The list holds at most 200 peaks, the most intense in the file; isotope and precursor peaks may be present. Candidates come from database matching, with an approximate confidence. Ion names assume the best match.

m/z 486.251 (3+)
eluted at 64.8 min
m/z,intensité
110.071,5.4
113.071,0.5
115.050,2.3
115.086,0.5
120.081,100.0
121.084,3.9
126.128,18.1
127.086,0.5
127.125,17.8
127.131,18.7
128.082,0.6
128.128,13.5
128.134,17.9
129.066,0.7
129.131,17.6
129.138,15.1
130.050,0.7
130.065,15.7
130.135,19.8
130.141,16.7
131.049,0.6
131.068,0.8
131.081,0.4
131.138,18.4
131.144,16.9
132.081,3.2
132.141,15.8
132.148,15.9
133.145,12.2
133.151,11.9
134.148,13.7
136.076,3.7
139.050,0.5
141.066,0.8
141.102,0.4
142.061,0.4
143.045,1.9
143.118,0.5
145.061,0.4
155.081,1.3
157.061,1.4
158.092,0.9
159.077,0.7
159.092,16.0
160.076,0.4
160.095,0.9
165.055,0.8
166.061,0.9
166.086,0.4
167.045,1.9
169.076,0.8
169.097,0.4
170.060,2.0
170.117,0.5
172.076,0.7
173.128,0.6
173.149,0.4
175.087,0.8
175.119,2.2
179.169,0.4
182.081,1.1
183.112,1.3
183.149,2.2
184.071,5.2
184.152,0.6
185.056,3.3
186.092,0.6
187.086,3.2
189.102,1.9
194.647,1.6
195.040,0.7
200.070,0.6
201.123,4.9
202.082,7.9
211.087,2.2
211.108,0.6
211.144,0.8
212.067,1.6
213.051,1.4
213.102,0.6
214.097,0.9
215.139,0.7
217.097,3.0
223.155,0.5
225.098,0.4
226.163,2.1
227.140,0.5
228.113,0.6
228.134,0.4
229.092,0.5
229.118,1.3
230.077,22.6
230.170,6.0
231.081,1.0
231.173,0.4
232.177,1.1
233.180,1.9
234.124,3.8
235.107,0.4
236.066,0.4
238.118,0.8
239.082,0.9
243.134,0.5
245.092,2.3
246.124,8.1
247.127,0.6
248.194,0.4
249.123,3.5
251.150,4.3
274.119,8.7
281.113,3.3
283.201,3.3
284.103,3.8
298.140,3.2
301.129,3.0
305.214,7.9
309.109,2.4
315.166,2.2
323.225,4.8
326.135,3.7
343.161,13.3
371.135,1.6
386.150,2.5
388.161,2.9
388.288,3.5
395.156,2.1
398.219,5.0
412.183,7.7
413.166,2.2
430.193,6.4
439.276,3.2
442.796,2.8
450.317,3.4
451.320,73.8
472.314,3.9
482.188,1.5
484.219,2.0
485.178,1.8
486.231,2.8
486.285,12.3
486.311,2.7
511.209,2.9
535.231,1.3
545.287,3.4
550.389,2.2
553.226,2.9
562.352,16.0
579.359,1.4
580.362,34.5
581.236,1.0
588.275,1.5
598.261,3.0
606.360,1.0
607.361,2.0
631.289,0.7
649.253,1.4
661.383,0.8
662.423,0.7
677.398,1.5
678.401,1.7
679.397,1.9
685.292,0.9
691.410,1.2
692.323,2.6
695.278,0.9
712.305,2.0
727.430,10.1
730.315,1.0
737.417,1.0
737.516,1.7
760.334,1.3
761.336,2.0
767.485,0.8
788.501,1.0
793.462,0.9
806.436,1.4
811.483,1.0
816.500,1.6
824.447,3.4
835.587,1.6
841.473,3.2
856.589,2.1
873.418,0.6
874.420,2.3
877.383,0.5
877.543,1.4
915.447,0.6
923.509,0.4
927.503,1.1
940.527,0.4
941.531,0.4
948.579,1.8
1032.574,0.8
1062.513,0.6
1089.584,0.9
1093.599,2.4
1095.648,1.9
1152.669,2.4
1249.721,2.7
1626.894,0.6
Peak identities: 451.320 y1 | 226.163 y1²⁺ | 580.362 y2 | 727.430 y3 | 841.473 y4 | 230.077 b2 | 343.161 b3 | 430.193 b4 | 730.315 b6 | 877.383 b7 | 562.352 y2-H2O | 824.447 y4-NH3 | 212.067 b2-H2O | 213.051 b2-NH3 | 326.135 b3-NH3 | 412.183 b4-H2O | 413.166 b4-NH3 | 598.261 b5-H2O | 712.305 b6-H2O | 202.082 a2 | 315.166 a3 | 173.128 IS-CO internal | 183.112 IS-H2O internal | 201.123 IS internal | 229.118 DI internal | 246.124 SW-CO internal | 274.119 SW internal | 301.129 WN internal | 388.161 SWN internal | 535.231 SWNF internal | 120.081 immonium F | 159.092 immonium W | 305.214 tag ion | 126.128 reporter | 127.125 reporter | 127.131 reporter | 128.128 reporter | 128.134 reporter | 129.131 reporter | 129.138 reporter | 130.135 reporter | 130.141 reporter | 131.138 reporter | 131.144 reporter | 132.141 reporter | 132.148 reporter | 133.145 reporter | 133.151 reporter | 134.148 reporter | 121.084 immonium F isotope | 160.095 immonium W isotope | 231.081 b2 isotope | 247.127 SW-CO internal isotope
Interpretation: NDISWNFEK(+304.21)
Conf.: 99%
Alternative assignments: -
Modified residues: a TMTpro tag on K9; Elemental formula: C60[13C]7H98N14[15N]2O20; Calculated monoisotopic mass: 1455.7319 Da; Intensity explained: 71%; Bonds covered: 7 of 8; Protein's organism: Rattus norvegicus; Observed mass: 1455.731 Da

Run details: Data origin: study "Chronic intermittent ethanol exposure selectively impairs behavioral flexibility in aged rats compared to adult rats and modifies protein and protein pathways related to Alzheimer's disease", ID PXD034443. Sample: Rattus norvegicus. Sample details: material: hippocampus; time: young adult (8 weeks old at start); tmt mix: ethanol gavage and water gavage rats; fraction: 19. Cleavage enzyme: trypsin. Spectra from Q Exactive HF.